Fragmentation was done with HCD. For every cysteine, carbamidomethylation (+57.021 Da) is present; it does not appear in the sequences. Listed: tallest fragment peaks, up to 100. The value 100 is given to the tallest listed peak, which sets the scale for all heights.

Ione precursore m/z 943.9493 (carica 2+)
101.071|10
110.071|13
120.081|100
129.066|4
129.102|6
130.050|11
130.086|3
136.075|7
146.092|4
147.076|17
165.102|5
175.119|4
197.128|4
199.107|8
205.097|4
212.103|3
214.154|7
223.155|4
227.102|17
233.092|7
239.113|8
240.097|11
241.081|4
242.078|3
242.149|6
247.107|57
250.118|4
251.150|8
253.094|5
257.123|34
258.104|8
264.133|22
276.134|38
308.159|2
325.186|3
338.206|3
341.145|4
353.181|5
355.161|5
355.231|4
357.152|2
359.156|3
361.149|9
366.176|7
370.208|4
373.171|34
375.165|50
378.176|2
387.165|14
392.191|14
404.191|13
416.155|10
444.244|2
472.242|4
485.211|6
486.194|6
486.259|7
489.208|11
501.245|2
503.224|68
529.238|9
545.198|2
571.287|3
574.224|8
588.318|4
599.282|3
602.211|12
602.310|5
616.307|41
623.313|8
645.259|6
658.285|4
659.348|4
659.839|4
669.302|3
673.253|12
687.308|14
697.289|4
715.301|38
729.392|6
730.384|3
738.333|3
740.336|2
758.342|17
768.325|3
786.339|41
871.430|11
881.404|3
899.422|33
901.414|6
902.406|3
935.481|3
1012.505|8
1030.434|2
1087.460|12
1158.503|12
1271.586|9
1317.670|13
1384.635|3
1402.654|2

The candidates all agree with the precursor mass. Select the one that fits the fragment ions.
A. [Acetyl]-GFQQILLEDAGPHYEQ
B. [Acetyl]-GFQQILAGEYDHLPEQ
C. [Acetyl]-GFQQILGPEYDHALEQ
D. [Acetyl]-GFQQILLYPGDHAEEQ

[Acetyl]-GFQQILAGEYDHLPEQ (B). Compare the matched b and y ions: 8 for A, 13 for B, 9 for C and 8 for D.

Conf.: 99%
Marked peaks:
147.076: y1+
373.171: y3+
486.259: y4+
623.313: y5+
738.333: y6+
1087.460: y9+
1158.503: y10+
1271.586: y11+
247.107: b2+
375.165: b3+
503.224: b4+
616.307: b5+
729.392: b6+
129.066: y1-H2O+
130.050: y1-NH3+
355.161: y3-H2O+
357.152: b3-H2O+
485.211: b4-H2O+
486.194: b4-NH3+
599.282: b5-NH3+
199.107: int PE-CO
214.154: int QI-CO
223.155: int HL-CO
227.102: int PE
242.149: int QI
251.150: int HL
253.094: int DH
257.123: int QQ
276.134: int FQ
355.231: int QIL
366.176: int DHL
370.208: int QQI
404.191: int FQQ
416.155: int YDH
529.238: int YDHL
545.198: int EYDH
101.071: imm. Q
110.071: imm. H
120.081: imm. F
136.075: imm. Y